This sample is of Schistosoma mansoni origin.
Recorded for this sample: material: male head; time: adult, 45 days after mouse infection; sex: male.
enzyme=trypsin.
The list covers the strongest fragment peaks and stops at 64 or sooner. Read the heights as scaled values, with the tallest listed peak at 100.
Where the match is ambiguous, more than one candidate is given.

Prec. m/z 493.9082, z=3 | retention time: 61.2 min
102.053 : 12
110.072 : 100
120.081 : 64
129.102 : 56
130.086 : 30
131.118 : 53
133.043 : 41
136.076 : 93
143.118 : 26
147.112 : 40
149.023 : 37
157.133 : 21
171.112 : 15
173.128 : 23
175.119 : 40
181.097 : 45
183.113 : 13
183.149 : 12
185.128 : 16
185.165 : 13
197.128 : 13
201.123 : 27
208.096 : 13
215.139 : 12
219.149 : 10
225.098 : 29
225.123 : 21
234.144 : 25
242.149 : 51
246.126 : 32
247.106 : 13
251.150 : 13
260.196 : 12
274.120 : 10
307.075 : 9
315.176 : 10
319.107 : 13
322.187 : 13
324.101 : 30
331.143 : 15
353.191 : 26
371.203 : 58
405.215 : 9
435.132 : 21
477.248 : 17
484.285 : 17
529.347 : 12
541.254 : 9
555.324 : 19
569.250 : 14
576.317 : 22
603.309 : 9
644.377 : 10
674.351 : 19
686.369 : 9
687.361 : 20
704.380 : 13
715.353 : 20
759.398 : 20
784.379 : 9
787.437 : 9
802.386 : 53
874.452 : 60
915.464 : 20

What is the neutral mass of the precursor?
Neutral mass = 3 × (m/z − 1.00728) = 1478.703 Da.

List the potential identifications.
1) LQYC(cam)ISC(cam)AIHSK, probability 99%

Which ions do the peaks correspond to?
110.072 = H immonium; 136.076 = Y immonium; 371.203 = y3; 129.102 = y1-H2O; 802.386 = y7; 242.149 = b2; 133.043 = C(cam) immonium; 147.112 = y1; 130.086 = y1-NH3; 353.191 = y3-H2O; 234.144 = y2; 225.123 = b2-NH3; 915.464 = y8; 715.353 = y6; 555.324 = y5; 484.285 = y4; 319.107 = SC(cam)A internal; 322.187 = AIH internal; 405.215 = b3; 784.379 = y7-H2O

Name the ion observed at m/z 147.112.
m/z 147.112 is due to y1, that is, the last residue (K), charge 1+.

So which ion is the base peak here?
At m/z 110.072: H immonium, corresponding to the immonium ion of histidine.

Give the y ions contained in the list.
y1, y2, y3, y4, y5, y6, y7 and y8.